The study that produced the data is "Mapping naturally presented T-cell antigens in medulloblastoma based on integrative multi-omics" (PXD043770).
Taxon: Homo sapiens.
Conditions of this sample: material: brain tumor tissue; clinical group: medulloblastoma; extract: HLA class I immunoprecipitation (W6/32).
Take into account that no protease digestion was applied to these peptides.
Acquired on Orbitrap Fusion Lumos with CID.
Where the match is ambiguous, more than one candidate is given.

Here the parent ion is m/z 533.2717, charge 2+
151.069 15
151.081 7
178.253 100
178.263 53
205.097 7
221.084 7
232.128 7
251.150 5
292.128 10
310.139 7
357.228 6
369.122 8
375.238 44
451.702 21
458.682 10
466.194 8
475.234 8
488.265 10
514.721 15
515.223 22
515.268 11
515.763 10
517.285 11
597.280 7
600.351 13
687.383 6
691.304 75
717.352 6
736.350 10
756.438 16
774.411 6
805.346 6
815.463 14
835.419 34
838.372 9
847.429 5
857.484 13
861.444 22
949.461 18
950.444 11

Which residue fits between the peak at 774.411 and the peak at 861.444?
A gap of 87.033 fits serine (S), residue mass 87.032.

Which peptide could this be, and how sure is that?
KVFPQSSSW
Confidence in the match: confident, 99%

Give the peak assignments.
y1 +W at 205.097 | y2 +S at 292.128 | y4 +SS at 466.194 | y6 +PQ at 691.304 | y7 +F at 838.372 | b3 +KVF at 375.238 | b5 +PQ at 600.351 | b6 +S at 687.383 | b7 +S at 774.411 | b8 +S at 861.444 | b3-H2O at 357.228

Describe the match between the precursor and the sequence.
Since the calculated m/z is 533.2718, the error works out to -0.2 ppm.

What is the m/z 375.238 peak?
m/z 375.238 is b3: the first 3 residues (KVF), charge 1+.

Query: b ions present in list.
b3, b5, b6, b7 and b8.